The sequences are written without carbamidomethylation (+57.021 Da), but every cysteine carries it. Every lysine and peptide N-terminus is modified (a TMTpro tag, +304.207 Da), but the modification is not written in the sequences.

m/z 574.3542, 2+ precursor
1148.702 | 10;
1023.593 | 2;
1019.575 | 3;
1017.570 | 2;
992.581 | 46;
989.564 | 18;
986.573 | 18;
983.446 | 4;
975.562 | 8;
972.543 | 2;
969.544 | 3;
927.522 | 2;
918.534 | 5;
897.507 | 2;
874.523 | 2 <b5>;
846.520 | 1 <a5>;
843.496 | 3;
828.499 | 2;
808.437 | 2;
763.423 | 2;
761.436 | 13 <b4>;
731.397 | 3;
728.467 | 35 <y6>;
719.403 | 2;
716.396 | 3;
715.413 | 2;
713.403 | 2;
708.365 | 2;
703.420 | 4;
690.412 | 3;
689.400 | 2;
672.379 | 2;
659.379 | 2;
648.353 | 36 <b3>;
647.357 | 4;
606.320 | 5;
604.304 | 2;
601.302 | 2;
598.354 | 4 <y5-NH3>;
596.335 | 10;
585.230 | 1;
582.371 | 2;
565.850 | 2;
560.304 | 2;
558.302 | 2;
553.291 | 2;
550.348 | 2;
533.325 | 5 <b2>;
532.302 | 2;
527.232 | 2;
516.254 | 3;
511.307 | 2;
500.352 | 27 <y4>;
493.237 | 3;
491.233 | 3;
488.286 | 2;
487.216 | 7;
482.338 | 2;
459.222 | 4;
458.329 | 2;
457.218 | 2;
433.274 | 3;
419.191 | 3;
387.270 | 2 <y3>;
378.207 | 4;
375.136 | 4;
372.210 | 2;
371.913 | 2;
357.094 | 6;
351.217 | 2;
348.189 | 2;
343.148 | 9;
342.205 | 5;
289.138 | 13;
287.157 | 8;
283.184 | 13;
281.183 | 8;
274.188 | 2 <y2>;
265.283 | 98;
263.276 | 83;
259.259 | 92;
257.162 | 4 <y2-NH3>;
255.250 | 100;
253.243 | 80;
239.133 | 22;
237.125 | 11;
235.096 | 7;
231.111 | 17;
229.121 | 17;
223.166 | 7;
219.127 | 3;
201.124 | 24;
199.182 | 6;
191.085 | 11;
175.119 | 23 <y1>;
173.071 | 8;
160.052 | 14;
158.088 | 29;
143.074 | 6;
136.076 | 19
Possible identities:
1. DIDLIVR: 0.85
Elemental formula: C45[13C]7H91N11[15N]2O15 | Intensity explained: 14% | Measured neutral mass: 1146.694 Da | Termini: one end was not made by the enzyme | Order taken from the database: none

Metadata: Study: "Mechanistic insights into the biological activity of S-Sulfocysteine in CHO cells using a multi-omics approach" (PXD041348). Source species: Cricetulus griseus. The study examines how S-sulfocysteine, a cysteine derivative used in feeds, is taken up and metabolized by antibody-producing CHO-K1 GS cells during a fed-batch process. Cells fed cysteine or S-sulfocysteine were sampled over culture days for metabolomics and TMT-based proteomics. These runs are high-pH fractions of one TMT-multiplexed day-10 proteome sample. Sample conditions: run type: fraction series; strain: CHO-K1 GS; material: cells; extract: tryptic peptides, high pH reversed-phase fraction; fraction: fraction 2. Proteins were proteolysed with trypsin. Recorded on timsTOF Pro.